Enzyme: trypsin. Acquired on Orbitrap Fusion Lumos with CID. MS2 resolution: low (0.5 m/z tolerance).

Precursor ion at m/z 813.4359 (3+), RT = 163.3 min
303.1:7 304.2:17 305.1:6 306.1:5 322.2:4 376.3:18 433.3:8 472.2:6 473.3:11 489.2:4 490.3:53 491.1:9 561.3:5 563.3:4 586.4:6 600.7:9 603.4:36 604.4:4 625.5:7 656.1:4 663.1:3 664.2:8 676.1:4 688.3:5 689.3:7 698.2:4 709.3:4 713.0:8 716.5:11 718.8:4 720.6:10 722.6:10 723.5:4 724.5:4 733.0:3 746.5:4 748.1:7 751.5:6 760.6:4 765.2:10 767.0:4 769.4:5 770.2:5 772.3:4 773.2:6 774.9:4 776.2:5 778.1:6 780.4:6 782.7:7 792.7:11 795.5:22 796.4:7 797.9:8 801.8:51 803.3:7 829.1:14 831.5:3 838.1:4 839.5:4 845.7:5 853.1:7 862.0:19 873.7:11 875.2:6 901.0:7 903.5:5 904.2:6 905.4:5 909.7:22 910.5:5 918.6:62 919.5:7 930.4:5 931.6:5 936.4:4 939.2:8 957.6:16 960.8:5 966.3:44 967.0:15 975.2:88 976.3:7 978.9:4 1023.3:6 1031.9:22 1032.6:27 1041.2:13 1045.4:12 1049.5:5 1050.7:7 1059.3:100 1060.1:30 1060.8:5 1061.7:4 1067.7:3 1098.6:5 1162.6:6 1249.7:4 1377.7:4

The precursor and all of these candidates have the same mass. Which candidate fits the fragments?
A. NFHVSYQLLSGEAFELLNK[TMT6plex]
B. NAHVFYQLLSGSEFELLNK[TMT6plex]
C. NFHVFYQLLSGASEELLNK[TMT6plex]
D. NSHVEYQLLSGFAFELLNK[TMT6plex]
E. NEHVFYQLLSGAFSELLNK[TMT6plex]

NFHVFYQLLSGASEELLNK[TMT6plex], labeled C.

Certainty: 0.99
Explained peaks: 376.3 -> y1 | 490.3 -> y2 | 603.4 -> y3 | 716.5 -> y4 | 845.7 -> y5 | 936.4 -> b7 | 1049.5 -> b8 | 1249.7 -> b10 | 625.5 -> b10^2 | 1377.7 -> b12 | 733.0 -> b13^2 | 862.0 -> b15^2 | 918.6 -> b16^2 | 975.2 -> b17^2 | 1031.9 -> b18^2 | 473.3 -> y2-17 | 957.6 -> y6-17 | 909.7 -> b16-18^2 | 966.3 -> b17-18^2 | 604.4 -> y3+i